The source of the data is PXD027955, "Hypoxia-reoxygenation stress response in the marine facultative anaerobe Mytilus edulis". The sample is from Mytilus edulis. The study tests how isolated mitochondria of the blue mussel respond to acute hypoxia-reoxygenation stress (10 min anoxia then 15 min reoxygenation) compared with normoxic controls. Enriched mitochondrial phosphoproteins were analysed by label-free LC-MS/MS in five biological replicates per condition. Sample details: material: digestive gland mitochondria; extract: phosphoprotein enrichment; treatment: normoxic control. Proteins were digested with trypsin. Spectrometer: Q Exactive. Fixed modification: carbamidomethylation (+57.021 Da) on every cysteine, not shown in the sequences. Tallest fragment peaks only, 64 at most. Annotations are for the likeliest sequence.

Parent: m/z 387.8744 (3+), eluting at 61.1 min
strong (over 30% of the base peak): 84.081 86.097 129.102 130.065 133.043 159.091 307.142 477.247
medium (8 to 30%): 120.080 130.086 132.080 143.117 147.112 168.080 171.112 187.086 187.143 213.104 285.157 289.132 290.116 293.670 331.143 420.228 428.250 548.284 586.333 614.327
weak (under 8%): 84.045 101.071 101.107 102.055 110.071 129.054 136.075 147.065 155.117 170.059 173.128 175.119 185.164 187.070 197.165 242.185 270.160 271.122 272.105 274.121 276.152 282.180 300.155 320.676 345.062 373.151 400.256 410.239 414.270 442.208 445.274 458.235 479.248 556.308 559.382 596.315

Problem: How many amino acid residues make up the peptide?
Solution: Peptide length = 10 residues.

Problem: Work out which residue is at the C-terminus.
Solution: The residue is lysine (K).

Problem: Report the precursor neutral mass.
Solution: 1160.601 Da = 3 × (m/z − 1.00728).

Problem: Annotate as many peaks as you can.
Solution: 147.112: y1 | 307.142: y2 | 420.228: y3 | 477.247: y4 | 548.284: y5 | 242.185: b2 | 428.250: b4 | 614.327: b5 | 129.102: y1-H2O | 130.086: y1-NH3 | 289.132: y2-H2O | 290.116: y2-NH3 | 282.180: b3-NH3 | 410.239: b4-H2O | 596.315: b5-H2O | 101.107: a1 | 400.256: a4 | 586.333: a5 | 143.117: int(LG-CO) | 171.112: int(LG) | 187.070: int(GE) | 274.121: int(LC) | 300.155: int(LGE) | 331.143: int(GLC) | 373.151: int(GEW) | 84.045: imm. E-H2O | 84.081: imm. K-NH3 | 86.097: imm. L/I | 102.055: imm. E | 133.043: imm. C(cam) | 159.091: imm. W

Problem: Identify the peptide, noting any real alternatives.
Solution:
1. KLGEWAGLCK, very high

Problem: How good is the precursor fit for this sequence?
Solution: Against the calculated m/z of 387.8743, the error is +0.1 ppm.

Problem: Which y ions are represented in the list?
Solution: y1, y2, y3, y4 and y5.